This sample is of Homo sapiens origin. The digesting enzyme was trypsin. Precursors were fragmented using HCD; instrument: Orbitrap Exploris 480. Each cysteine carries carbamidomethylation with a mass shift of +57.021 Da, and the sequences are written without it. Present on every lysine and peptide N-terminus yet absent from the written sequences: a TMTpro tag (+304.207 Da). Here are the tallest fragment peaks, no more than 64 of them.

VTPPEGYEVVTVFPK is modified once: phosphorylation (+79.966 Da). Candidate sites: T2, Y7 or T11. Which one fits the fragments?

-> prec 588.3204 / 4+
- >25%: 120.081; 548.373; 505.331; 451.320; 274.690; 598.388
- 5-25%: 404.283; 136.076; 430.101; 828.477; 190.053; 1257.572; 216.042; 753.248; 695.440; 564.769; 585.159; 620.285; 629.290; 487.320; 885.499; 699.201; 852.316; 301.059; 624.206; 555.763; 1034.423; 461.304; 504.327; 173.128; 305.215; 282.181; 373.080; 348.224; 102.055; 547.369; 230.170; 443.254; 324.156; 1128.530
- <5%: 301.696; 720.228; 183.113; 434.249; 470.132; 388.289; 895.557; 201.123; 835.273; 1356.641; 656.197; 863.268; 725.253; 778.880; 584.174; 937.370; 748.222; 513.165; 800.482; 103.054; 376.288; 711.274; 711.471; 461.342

So it is Y7: VTPPEGY[Phospho]EVVTVFPK. The modification must be on Y7, not on T11, to fit y5 at 895.557, b7 at 1128.530 and b8 at 1257.572. A modification at Y7 accounts for b2 at 505.331, b5 at 828.477 and b6 at 885.499, whereas one at T2 does not.

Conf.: almost certain, 99%
Interpreted peaks:
y1	451.320
y2	548.373
y2(2+)	274.690
y3	695.440
y3(2+)	348.224
y5	895.557
b1	404.283
b2	505.331
b5	828.477
b6	885.499
b7	1128.530
b8	1257.572
b9	1356.641
b2-H2O	487.320
a1	376.288
a5	800.482
internal VT-CO	173.128
internal VT-H2O	183.113
internal VT	201.123
internal GY[Phospho]	301.059
internal PPE	324.156
internal Y[Phospho]E	373.080
internal EGY[Phospho]	430.101
internal PPEGY[Phospho]	624.206
internal PEGY[Phospho]E	656.197
internal PPEGY[Phospho]E	753.248
immonium E	102.055
immonium F	120.081
immonium Y	136.076
immonium Y(ph)	216.042
whole tag	305.215